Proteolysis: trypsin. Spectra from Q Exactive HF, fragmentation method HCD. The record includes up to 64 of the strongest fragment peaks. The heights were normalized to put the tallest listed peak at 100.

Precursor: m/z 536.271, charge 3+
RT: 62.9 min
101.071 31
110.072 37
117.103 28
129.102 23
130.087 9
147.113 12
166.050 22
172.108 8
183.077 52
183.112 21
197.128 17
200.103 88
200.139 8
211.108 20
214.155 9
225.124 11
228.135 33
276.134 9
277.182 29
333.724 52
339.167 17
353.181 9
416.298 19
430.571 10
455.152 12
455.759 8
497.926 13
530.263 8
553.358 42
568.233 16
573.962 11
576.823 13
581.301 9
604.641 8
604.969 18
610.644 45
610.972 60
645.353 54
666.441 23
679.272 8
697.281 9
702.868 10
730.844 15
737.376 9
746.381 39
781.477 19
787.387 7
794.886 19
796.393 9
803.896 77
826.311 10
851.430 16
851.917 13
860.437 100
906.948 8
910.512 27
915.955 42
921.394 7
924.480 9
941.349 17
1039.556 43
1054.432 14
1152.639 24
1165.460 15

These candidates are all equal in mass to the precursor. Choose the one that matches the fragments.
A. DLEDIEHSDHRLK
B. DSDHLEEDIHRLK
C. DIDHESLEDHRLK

Select B (DSDHLEEDIHRLK). Matched b and y fragment ions: 7 for A, 20 for B and 10 for C.

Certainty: 0.90
Fragment assignments: 110.072: imm H | 129.102: y1-H2O | 130.087: y1-NH3 | 147.113: y1 | 200.139: y3-NH3^2 | 277.182: y4^2 | 333.724: y5^2 | 416.298: y3 | 430.571: y10^3 | 455.152: b4 | 455.759: y7^2 | 497.926: y12^3 | 530.263: precursor-H2O^3 | 553.358: y4 | 568.233: b5 | 576.823: y9^2 | 645.353: y10^2 | 666.441: y5 | 679.272: b6-H2O | 697.281: b6 | 702.868: y11^2 | 730.844: b12^2 | 737.376: y12-H2O^2 | 746.381: y12^2 | 803.896: precursor^2 | 910.512: y7 | 941.349: b8 | 1039.556: y8 | 1054.432: b9 | 1152.639: y9